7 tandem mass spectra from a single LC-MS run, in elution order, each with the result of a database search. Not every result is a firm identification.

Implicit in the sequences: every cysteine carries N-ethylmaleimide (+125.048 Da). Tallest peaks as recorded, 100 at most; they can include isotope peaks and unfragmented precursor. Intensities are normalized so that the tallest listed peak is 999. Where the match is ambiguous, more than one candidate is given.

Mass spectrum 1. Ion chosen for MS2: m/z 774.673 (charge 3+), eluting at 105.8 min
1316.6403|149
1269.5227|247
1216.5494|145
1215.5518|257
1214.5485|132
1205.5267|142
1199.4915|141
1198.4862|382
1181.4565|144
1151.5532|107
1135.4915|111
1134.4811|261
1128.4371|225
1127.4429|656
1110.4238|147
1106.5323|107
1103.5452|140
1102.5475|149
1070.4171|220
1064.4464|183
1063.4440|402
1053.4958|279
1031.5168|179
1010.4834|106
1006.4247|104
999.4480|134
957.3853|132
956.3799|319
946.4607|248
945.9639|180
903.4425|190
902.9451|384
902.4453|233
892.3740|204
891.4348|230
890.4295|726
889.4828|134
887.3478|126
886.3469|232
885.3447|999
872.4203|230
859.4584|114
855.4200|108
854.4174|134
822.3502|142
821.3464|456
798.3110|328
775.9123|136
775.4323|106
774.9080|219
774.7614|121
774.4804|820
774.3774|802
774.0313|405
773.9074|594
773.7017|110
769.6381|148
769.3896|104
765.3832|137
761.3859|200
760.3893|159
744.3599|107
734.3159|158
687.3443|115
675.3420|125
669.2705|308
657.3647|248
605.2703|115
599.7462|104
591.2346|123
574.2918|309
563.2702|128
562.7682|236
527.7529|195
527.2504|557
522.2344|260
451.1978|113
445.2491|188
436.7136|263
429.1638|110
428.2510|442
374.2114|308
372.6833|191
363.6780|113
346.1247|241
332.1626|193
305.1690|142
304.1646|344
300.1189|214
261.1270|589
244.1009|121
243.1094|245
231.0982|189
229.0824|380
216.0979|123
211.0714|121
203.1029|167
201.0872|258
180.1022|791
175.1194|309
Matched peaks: y1 +R = 175.1194; y2 +E = 304.1646; y5 +MAM[+31.9898] = 669.2705; y6 +E = 798.3110; y7 +S = 885.3447; y8 +A = 956.3799; y9 +N = 1070.4171; y10 +G = 1127.4429; y11 +A = 1198.4862; y11++ = 599.7462; y12 +A = 1269.5227; b2 +LM[+15.9949] = 261.1270; b3 +L = 374.2114; b4 +A = 445.2491; b5 +E = 574.2918; b6 +T = 675.3420; b8 +SQ = 890.4295; b9 +Y = 1053.4958; y10-NH3 = 1110.4238; y11-NH3 = 1181.4565; y11-NH3++ = 591.2346; b7-H2O = 744.3599; b8-H2O = 872.4203; AGN internal = 243.1094; M[+15.9949]LA internal = 332.1626; y2 isotope = 305.1690; y7 isotope = 886.3469; y7 2nd isotope = 887.3478; b8 isotope = 891.4348; y8 isotope = 957.3853; y10 isotope = 1128.4371; y11 isotope = 1199.4915
First choice: LM[+15.9949]LAETSQYAAGNASEMAM[+31.9898]ER [about even, 45%]; alternatively LM[+15.9949]LAETSQYAAGNASEM[+31.9898]AMER [about even, 45%]
Same sequence; the site is what is uncertain.
Neutral mass: 2320.997 Da

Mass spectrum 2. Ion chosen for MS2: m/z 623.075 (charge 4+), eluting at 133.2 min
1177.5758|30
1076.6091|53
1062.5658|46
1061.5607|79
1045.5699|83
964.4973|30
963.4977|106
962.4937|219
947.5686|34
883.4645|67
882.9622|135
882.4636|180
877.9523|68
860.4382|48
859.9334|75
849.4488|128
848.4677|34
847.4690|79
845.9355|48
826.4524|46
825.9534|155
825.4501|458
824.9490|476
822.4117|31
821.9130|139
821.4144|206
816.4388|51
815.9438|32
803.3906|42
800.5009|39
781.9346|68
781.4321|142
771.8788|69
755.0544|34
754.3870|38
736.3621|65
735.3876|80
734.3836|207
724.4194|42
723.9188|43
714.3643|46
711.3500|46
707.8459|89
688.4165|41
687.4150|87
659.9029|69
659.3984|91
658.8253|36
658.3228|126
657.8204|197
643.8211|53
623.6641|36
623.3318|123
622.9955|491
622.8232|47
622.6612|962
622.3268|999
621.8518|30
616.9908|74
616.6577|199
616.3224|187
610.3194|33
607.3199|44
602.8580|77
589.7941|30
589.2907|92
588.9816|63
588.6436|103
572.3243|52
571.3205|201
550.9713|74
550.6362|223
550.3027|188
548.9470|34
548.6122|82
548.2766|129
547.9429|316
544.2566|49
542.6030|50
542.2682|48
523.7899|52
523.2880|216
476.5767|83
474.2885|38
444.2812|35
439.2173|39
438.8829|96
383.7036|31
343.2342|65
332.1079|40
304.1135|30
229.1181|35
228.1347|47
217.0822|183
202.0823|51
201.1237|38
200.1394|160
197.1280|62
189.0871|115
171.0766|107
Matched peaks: y3 +PVK = 343.2342; y6 +GGN = 571.3205; y7 +Y = 734.3836; y8 +I = 847.4690; y9 +D = 962.4937; y10 +V = 1061.5607; y20+++ = 754.3870; b2 +NI = 228.1347; b6++ = 383.7036; b10 = 1177.5758; b10++ = 589.2907; b11++ +H = 657.8204; b11+++ = 438.8829; b12++ +L = 714.3643; b12+++ = 476.5767; b14++ +VD = 821.4144; b14+++ = 547.9429; b15++ +I = 877.9523; a2 = 200.1394; parent++++ = 622.8232; b11+++ isotope = 439.2173; b14+++ isotope = 548.2766; b14+++ 2nd isotope = 548.6122; b14+++ 3rd isotope = 548.9470; y6 isotope = 572.3243; b10++ isotope = 589.7941; b11++ isotope = 658.3228; b11++ 2nd isotope = 658.8253; y7 isotope = 735.3876; b14++ isotope = 821.9130; b14++ 2nd isotope = 822.4117; y8 isotope = 848.4677; y9 isotope = 963.4977; y9 2nd isotope = 964.4973; y10 isotope = 1062.5658
First choice: NIKWSHENPAHLVDIYGGNPVK as its M+1 isotope [almost certain, 99%]
PTMs: none
Matched intensity: 29%
Neutral mass: 2488.271 Da (M+1 peak)

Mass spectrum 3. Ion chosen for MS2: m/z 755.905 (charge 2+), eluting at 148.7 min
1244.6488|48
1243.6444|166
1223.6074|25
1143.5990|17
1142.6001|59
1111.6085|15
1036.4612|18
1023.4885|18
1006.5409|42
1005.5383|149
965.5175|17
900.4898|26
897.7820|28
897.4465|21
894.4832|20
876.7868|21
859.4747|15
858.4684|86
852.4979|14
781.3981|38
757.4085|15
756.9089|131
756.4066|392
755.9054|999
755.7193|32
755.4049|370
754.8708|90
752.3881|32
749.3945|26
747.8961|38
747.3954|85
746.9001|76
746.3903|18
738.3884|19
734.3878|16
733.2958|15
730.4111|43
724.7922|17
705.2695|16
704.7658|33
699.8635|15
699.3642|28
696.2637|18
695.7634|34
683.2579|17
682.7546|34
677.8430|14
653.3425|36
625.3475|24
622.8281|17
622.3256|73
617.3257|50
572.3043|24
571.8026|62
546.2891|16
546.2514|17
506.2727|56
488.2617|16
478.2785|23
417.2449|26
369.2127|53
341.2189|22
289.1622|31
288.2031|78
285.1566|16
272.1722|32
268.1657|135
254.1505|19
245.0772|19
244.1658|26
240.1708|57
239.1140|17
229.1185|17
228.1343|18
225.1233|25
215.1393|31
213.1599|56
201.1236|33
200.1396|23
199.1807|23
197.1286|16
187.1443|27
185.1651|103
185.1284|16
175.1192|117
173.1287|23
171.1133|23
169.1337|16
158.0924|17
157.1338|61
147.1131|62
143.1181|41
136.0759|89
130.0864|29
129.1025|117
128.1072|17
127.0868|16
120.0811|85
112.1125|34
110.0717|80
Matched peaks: y1 +R = 175.1192; y2 +L = 288.2031; y3 +E = 417.2449; y4 +E = 546.2891; y5 +A = 617.3257; y6 +L = 730.4111; y7 +Q = 858.4684; y8 +F = 1005.5383; y9 +H = 1142.6001; y9++ = 571.8026; y10 +T = 1243.6444; y10++ = 622.3256; b2 +[+26.0157]-IQ = 268.1657; b3 +T = 369.2127; b4 +H = 506.2727; b5 +F = 653.3425; b6 +Q = 781.3981; b7 +L = 894.4832; b8 +A = 965.5175; b10 +EE = 1223.6074; y1-NH3 = 158.0924; y11-NH3++ = 677.8430; b4-H2O = 488.2617; a1 = 112.1125; a2 = 240.1708; a3 = 341.2189; a4 = 478.2785; a5 = 625.3475; parent-H2O++ = 746.9001; parent-NH3++ = 747.3954; parent++ = 755.9054; LA-CO internal = 157.1338; LA internal = 185.1284; TH internal = 239.1140; imm H = 110.0717; imm F = 120.0811; y9++ isotope = 572.3043; y10++ isotope = 622.8281; parent-NH3++ isotope = 747.8961; parent++ isotope = 756.4066; parent++ 2nd isotope = 756.9089; parent++ 3rd isotope = 757.4085; y7 isotope = 859.4747; y8 isotope = 1006.5409; y9 isotope = 1143.5990; y10 isotope = 1244.6488
First choice: [+26.0157]-IQTHFQLAEELR [about even, 50%]; alternatively something else [about even, 50%]
Neutral mass: 1509.795 Da

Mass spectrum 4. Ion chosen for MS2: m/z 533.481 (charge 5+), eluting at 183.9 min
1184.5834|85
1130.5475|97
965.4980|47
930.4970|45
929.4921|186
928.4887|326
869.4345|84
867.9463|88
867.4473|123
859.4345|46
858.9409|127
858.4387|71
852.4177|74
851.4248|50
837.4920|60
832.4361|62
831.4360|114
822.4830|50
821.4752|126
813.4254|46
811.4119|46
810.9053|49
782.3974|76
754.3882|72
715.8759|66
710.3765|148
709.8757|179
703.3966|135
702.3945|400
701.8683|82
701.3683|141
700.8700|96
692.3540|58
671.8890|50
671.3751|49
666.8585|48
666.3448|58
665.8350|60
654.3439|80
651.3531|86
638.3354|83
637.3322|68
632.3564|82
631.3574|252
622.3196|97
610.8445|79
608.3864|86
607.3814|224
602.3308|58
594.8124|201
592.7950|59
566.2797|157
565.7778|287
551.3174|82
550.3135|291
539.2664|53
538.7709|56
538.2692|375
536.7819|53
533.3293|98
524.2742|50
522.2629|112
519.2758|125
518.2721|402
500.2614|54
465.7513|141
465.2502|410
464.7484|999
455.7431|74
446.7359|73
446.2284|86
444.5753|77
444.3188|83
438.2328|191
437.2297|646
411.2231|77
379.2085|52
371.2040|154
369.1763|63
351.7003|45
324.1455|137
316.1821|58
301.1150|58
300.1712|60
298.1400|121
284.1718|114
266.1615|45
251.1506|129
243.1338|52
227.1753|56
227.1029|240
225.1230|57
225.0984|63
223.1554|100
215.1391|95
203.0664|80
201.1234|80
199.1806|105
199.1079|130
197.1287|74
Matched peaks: y2 +HK = 284.1718; y3 +S = 371.2040; y4 +F = 518.2721; y5 +I = 631.3574; y5++ = 316.1821; y6 +A = 702.3945; y6++ = 351.7003; y7 +E = 831.4360; y8 +P = 928.4887; y8++ = 464.7484; y9++ +D = 522.2629; y10 +S = 1130.5475; y10++ = 565.7778; y11++ +L = 622.3196; y12++ +S = 665.8350; b2 +IW = 300.1712; b3 +H = 437.2297; b4 +I = 550.3135; b10++ = 602.3308; b11+++ +Q = 444.5753; b12++ +S = 709.8757; b15++ +LSD = 867.4473; y2-H2O = 266.1615; y4-H2O = 500.2614; y7-H2O = 813.4254; y8-H2O++ = 455.7431; b12-H2O++ = 700.8700; b12-NH3++ = 701.3683; b15-H2O++ = 858.4387; b15-NH3++ = 858.9409; PE-CO internal = 199.1079; SL internal = 201.1234; SD internal = 203.0664; LE-CO internal = 215.1391; HI-CO internal = 223.1554; SH internal = 225.0984; LE-H2O internal = 225.1230; PE internal = 227.1029; LE internal = 243.1338; HI internal = 251.1506; PEA internal = 298.1400; WH internal = 324.1455; PEAI internal = 411.2231; PEKGLE internal = 654.3439; b3 isotope = 438.2328; y8++ isotope = 465.2502; y8++ 2nd isotope = 465.7513; y4 isotope = 519.2758; b4 isotope = 551.3174; y10++ isotope = 566.2797; y5 isotope = 632.3564; b12-NH3++ isotope = 701.8683; y6 isotope = 703.3966; b12++ isotope = 710.3765; y7 isotope = 832.4361; b15++ isotope = 867.9463; y8 isotope = 929.4921; y8 2nd isotope = 930.4970
First choice: IWHIPEKGLEQSLSDPEAIFSHK as its M+2 isotope [almost certain, 99%]
PTMs: none
Matched intensity: 72%
Neutral mass: 2662.369 Da (M+2 peak)

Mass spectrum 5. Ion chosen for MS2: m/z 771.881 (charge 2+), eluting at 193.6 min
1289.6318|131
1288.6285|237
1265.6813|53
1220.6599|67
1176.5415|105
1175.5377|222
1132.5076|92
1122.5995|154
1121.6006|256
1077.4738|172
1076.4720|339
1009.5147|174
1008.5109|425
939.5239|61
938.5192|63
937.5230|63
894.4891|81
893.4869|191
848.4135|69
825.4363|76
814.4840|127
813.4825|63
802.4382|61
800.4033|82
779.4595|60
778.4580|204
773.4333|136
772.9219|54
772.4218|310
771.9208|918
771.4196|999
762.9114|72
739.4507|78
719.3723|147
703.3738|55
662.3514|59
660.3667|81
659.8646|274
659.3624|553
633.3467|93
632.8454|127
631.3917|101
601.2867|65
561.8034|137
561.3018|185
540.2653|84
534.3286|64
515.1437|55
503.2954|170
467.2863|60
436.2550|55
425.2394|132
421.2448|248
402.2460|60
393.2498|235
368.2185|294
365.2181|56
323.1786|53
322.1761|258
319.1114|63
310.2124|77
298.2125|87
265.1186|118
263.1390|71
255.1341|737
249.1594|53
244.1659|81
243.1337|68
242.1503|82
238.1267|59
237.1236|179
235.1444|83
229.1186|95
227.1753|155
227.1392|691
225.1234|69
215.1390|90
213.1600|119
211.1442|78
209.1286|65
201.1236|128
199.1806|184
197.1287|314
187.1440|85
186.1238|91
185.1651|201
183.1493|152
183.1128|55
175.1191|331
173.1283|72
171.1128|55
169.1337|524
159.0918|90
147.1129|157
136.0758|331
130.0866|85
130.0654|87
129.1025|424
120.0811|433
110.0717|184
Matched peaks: y1 +K = 147.1129; y3 +FA = 365.2181; y4 +A = 436.2550; y6 +PE = 662.3514; y7 +G = 719.3723; y8 +E = 848.4135; y9 +C = 1076.4720; y10 +V = 1175.5377; y11 +L = 1288.6285; b2 +[+26.0157]-EV = 255.1341; b3 +L = 368.2185; b4 +V = 467.2863; y1-H2O = 129.1025; y1-NH3 = 130.0866; y2-NH3 = 201.1236; b2-H2O = 237.1236; a2 = 227.1392; imm F = 120.0811; b2-H2O isotope = 238.1267; y9 isotope = 1077.4738; y10 isotope = 1176.5415; y11 isotope = 1289.6318
First choice: [+26.0157]-EVLVCEGPEAFAK [highly likely, 85%]; alternatively something else [less likely, 15%]
PTMs: an acetaldehyde adduct on the N-terminus
Matched intensity: 28%
Neutral mass: 1541.747 Da

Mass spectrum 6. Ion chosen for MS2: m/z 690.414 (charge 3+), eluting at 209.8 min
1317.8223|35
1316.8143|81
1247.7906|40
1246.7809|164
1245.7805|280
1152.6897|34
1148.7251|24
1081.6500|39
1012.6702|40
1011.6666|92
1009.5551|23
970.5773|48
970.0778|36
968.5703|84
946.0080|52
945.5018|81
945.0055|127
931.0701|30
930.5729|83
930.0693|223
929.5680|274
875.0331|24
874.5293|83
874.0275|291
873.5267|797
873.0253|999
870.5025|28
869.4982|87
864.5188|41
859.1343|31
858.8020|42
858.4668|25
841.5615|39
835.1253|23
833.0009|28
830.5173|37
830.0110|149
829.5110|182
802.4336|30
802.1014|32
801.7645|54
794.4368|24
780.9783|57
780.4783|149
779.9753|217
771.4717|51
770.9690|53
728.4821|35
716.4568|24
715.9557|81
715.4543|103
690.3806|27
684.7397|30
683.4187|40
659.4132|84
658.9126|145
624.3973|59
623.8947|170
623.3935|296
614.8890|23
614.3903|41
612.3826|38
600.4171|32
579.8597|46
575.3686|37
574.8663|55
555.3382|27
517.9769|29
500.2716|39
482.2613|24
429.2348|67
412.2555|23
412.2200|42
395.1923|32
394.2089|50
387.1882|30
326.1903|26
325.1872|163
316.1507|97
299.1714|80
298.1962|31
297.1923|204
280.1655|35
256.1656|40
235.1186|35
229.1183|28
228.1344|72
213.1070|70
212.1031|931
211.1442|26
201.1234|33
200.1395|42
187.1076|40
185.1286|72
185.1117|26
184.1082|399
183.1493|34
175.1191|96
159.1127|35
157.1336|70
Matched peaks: y1 +R = 175.1191; y5 = 600.4171; y6 +Q = 728.4821; y7 +L = 841.5615; y9 +GL = 1011.6666; y10 +H = 1148.7251; y10++ = 574.8663; y11 +P = 1245.7805; y11++ = 623.3935; y12 +A = 1316.8143; y12++ = 658.9126; y13++ +I = 715.4543; y14++ +E = 779.9753; y15++ +V = 829.5110; y16++ +S = 873.0253; y17++ +I = 929.5680; b2 +[+26.0157]-NA = 212.1031; b3 +I = 325.1872; b4 +S = 412.2200; y3-NH3++ = 200.1395; y14-H2O++ = 770.9690; y16-NH3++ = 864.5188; b4-H2O = 394.2089; b4-NH3 = 395.1923; a2 = 184.1082; a3 = 297.1923; parent-NH3+++ = 684.7397; AI-CO internal = 157.1336; SV-CO internal = 159.1127; AI internal = 185.1286; SV internal = 187.1076; IS internal = 201.1234; VE internal = 229.1183; PH internal = 235.1186; SVE internal = 316.1507; GLLQ internal = 412.2555; ISVE internal = 429.2348; a2 isotope = 185.1117; b2 isotope = 213.1070; a3 isotope = 298.1962; b3 isotope = 326.1903; y10++ isotope = 575.3686; y11++ isotope = 623.8947; y11++ 2nd isotope = 624.3973; y12++ isotope = 659.4132; y13++ isotope = 715.9557; y13++ 2nd isotope = 716.4568; y14-H2O++ isotope = 771.4717; y14++ isotope = 780.4783; y14++ 2nd isotope = 780.9783; y15++ isotope = 830.0110; y15++ 2nd isotope = 830.5173; y16++ isotope = 873.5267; y16++ 2nd isotope = 874.0275; y16++ 3rd isotope = 874.5293; y17++ isotope = 930.0693; y17++ 2nd isotope = 930.5729; y17++ 3rd isotope = 931.0701; y9 isotope = 1012.6702; y11 isotope = 1246.7809; y11 2nd isotope = 1247.7906; y12 isotope = 1317.8223
First choice: [+26.0157]-NAISVEIAPHGLLQAILKR [highly likely, 85%]; alternatively something else [less likely, 15%]
PTMs: an acetaldehyde adduct on the N-terminus
Matched intensity: 84%
Neutral mass: 2068.220 Da

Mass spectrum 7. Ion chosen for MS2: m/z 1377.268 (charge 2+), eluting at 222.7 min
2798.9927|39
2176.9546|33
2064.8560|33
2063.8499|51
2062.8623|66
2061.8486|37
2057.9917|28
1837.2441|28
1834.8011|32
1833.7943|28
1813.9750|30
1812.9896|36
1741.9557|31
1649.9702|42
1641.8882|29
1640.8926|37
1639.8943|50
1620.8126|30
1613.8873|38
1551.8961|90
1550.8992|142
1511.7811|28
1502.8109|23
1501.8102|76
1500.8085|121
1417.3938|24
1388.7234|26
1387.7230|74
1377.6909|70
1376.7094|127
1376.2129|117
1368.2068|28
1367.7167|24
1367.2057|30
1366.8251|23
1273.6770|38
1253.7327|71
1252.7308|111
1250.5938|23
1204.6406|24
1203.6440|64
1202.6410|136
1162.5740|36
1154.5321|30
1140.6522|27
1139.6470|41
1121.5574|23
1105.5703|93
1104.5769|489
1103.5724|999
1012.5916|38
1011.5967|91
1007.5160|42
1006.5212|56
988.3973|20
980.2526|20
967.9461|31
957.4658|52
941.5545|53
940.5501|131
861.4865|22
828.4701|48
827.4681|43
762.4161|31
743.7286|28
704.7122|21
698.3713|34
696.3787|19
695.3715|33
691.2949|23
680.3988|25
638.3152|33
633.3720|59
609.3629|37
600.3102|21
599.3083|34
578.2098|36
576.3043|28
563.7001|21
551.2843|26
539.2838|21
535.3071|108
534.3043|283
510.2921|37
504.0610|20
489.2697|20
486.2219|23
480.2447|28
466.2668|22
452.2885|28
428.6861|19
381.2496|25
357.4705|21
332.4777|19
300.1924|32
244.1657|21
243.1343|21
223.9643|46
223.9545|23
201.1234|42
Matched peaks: y4 = 480.2447; y5 +A = 551.2843; y6 +S = 638.3152; y10 = 1006.5212; y11 +P = 1103.5724; y12 +V = 1202.6410; y13 +A = 1273.6770; y14 +N = 1387.7230; y15 +I = 1500.8085; y16 +I = 1613.8873; y17 +Q = 1741.9557; y18 +A = 1812.9896; b5 = 510.2921; b6 +V = 609.3629; b7 +A = 680.3988; b8 +F = 827.4681; b9 +L = 940.5501; b10 +A = 1011.5967; b11 +Q = 1139.6470; b12 +I = 1252.7308; b15 +INA = 1550.8992; b16 +V = 1649.9702; a2 = 201.1234; PIAV internal = 381.2496; PIAVA internal = 452.2885; PPSAL internal = 466.2668; b8 isotope = 828.4701; b9 isotope = 941.5545; y10 isotope = 1007.5160; b10 isotope = 1012.5916; y11 isotope = 1104.5769; b11 isotope = 1140.6522; y12 isotope = 1203.6440; y12 2nd isotope = 1204.6406; b12 isotope = 1253.7327; y14 isotope = 1388.7234; y15 isotope = 1501.8102; y15 2nd isotope = 1502.8109; b15 isotope = 1551.8961
First choice: DLPIAVAFLAQIINAVPPSALSAAFDK as its M+1 isotope [almost certain, 99%]
PTMs: none
Matched intensity: 59%
Neutral mass: 2752.521 Da (M+1 peak)

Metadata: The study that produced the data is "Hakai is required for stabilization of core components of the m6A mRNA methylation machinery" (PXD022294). Sample from Drosophila melanogaster. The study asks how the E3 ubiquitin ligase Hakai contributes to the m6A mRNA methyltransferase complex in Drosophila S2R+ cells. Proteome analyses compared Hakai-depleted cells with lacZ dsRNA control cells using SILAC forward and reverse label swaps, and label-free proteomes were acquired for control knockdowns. The sample: strain: S2R+; material: cells; genotype: control knockdown (lacZ dsRNA). Digested with trypsin. Fragmentation by HCD; spectra measured on Q Exactive Plus.